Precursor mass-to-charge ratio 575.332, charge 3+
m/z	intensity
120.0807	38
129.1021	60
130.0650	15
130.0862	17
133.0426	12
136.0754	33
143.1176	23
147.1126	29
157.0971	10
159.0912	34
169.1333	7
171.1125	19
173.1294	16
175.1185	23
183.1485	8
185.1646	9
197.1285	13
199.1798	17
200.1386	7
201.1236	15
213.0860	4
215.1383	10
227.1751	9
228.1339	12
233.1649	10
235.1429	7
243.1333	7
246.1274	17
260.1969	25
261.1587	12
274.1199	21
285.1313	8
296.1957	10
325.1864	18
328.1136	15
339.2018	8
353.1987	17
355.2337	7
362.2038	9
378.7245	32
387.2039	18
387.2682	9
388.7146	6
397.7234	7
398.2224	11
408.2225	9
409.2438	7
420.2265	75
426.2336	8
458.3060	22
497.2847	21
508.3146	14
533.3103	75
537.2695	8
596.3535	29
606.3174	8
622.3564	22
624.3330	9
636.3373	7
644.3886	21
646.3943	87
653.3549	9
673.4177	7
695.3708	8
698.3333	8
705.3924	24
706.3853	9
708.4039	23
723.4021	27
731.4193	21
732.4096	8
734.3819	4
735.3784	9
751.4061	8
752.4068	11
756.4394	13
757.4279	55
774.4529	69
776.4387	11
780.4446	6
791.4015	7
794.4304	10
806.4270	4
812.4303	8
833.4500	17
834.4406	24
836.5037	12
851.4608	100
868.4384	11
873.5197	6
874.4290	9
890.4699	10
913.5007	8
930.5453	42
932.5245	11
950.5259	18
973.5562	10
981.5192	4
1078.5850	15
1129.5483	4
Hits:
- VPTPLNTAGVQLIC[Carbamidomethyl]LK: 80%
- PVTPLNTAGVQLIC[Carbamidomethyl]LK: 20%
Interpreted peaks for the leading candidate:
m/z 851.4608: b(9)
m/z 646.3943: y(5)
m/z 533.3103: y(4)
m/z 420.2265: y(3)
m/z 774.4529: y(6)
m/z 129.1021: y(1)-H2O
m/z 757.4279: y(6)-NH3
m/z 930.5453: y(8)
m/z 147.1126: y(1)
m/z 723.4021: b(7)
m/z 260.1969: y(2)
m/z 834.4406: b(9)-NH3
m/z 705.3924: b(7)-H2O
m/z 622.3564: b(6)
m/z 274.1199: internal-IC[Carbamidomethyl]
m/z 325.1864: internal-PLN
m/z 387.2039: internal-LIC[Carbamidomethyl]
m/z 950.5259: b(10)
m/z 199.1798: internal-LI-CO
m/z 833.4500: b(9)-H2O
m/z 130.0862: y(1)-NH3
m/z 246.1274: internal-IC[Carbamidomethyl]-CO
m/z 1078.5850: b(11)
m/z 508.3146: b(5)
m/z 197.1285: b(2)
m/z 228.1339: internal-LN
m/z 133.0426: immonium C(cam)
m/z 932.5245: b(10)-H2O
m/z 157.0971: internal-GV
m/z 794.4304: b(8)
m/z 227.1751: internal-LI
m/z 624.3330: internal-PTPLNT
m/z 426.2336: internal-TPLN
m/z 169.1333: a(2)
m/z 355.2337: internal-QLI
m/z 409.2438: internal-PTPL
m/z 200.1386: internal-LN-CO
m/z 873.5197: y(7)
Another precursor seems to contribute: HFIVVPDDASWAVLR (3+, m/z 575.64): y(1) 175.1185, y(3) 387.2682, y(4) 458.3060, b(4) 497.2847, b(5) 596.3535, y(5) 644.3886, y(6) 731.4193

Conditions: Organism(s): Nasonia vitripennis. The sample was digested using trypsin. The mass spectrometer used for acquisition was Q Exactive HF.